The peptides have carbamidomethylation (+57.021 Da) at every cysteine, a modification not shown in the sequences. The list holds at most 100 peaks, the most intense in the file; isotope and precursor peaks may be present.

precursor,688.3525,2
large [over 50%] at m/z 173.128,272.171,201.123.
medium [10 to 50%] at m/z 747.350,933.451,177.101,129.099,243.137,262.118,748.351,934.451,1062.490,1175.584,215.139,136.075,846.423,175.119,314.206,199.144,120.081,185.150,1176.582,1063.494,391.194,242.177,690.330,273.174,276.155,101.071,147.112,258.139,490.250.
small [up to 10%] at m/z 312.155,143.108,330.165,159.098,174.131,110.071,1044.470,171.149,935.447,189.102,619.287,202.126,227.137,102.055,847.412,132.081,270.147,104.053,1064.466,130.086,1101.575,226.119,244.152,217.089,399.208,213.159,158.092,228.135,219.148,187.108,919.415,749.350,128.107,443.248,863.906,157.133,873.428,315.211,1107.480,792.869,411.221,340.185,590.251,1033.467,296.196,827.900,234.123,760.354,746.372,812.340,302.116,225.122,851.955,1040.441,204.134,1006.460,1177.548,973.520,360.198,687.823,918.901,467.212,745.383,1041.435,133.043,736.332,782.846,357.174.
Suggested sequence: SILESVGAEVDEK
Match confidence: 99%
Mods: none; Elemental formula: C58H98N14O24
What each peak is:
102.06 imm(E)
130.09 y1-NH3
147.11 y1
173.13 a2
174.13 a2 isotope
201.12 b2
202.13 b2 isotope
228.14 int(VGA)
276.16 y2
296.20 b3-H2O
312.16 int(LES-H2O)
314.21 b3
315.21 b3 isotope
330.17 int(LES)
357.17 int(VGAE)
443.25 b4
490.25 y4
619.29 y5
690.33 y6
747.35 y7
748.35 y7 isotope
749.35 y7 2nd isotope
846.42 y8
933.45 y9
934.45 y9 isotope
935.45 y9 2nd isotope
1062.49 y10
1063.49 y10 isotope
1175.58 y11
1176.58 y11 isotope

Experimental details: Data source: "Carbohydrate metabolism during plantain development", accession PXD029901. The sample was obtained from Musa AAB Group. Recorded for this sample: material: fruit pulp; extract: phenol extraction, ammonium acetate precipitation, tryptic digest. The enzyme used for digestion was trypsin. Tandem mass spectra were obtained on Q Exactive.